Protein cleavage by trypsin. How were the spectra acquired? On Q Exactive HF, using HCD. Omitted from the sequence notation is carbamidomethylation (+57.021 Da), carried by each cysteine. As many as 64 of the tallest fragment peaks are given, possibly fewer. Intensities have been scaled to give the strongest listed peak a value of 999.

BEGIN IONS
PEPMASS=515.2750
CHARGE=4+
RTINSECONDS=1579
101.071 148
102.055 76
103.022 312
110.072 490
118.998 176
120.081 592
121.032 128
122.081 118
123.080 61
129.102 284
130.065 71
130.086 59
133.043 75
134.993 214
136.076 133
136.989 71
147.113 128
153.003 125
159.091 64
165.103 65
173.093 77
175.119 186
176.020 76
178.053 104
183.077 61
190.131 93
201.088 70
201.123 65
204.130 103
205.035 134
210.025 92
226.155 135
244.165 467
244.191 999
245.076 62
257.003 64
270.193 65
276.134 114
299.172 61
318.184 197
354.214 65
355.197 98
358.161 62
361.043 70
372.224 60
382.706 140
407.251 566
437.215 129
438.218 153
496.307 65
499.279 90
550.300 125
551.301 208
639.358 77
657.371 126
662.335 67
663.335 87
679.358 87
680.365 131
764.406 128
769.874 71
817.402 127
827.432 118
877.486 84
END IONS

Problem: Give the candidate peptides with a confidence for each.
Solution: RLHIDEILNHCWVQPK
Confidence: 99%

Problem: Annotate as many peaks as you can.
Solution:
imm. Q: 101.071
imm. E: 102.055
imm. H: 110.072
y1-H2O: 129.102
y1-NH3: 130.086
imm. C(cam): 133.043
y1: 147.113
imm. W: 159.091
b3(2+): 204.130
y2-H2O: 226.155
y2: 244.165
b2: 270.193
b5(2+): 318.184
y3-H2O: 354.214
y3-NH3: 355.197
int. IDE: 358.161
y3: 372.224
b6(2+): 382.706
b3: 407.251
y5: 657.371
b6: 764.406
y12(2+): 769.874
y6: 817.402
b7: 877.486

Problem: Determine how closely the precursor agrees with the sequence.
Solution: Expected m/z 515.2730; deviation +3.9 ppm.